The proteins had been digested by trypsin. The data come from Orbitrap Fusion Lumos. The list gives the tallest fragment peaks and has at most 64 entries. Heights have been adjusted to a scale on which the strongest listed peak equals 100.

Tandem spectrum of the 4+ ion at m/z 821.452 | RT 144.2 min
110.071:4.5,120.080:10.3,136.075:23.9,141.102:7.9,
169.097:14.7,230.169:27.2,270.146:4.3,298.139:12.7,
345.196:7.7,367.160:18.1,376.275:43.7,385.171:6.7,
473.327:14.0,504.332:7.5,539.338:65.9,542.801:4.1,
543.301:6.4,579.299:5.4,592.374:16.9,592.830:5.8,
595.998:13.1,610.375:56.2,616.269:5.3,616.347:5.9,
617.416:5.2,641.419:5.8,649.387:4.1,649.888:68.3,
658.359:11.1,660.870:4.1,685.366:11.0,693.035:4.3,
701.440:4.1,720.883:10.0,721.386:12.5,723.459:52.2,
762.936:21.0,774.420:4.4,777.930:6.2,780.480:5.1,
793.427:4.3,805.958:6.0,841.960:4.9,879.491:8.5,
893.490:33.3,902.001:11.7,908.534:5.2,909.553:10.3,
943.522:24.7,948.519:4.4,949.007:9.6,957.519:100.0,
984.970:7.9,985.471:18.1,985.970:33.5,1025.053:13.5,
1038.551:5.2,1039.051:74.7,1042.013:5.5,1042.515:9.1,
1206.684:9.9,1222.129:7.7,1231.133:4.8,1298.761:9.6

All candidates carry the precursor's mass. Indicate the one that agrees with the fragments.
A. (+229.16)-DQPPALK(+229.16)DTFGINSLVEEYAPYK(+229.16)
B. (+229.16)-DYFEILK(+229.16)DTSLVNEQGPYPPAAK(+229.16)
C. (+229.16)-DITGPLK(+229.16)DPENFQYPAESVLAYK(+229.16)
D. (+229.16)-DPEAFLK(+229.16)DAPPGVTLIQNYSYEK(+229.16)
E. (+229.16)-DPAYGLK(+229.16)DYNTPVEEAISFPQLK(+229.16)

C, i.e. (+229.16)-DITGPLK(+229.16)DPENFQYPAESVLAYK(+229.16).

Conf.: 99%
Annotation:
957.52 → b13++
1039.05 → b14++
649.89 → b8++
539.34 → y2
610.38 → y3
723.46 → y4
376.28 → y1
893.49 → b12++
230.17 → intact tag
136.08 → Imm-Y
762.94 → b10++
592.37 → b7++
169.10 → int PA
298.14 → int PAE
120.08 → Imm-F
909.55 → y6
1206.68 → y9
949.01 → b13-NH3++
1298.76 → b8
1042.52 → y16-NH3++ isotope
141.10 → int PA-CO
345.20 → b1
1222.13 → b18-H2O++
385.17 → int PAES
616.35 → b4
1042.01 → y16-NH3++
616.27 → int PENFQ
780.48 → int PLK(+229.16)DP
1231.13 → b18++
948.52 → b13-H2O++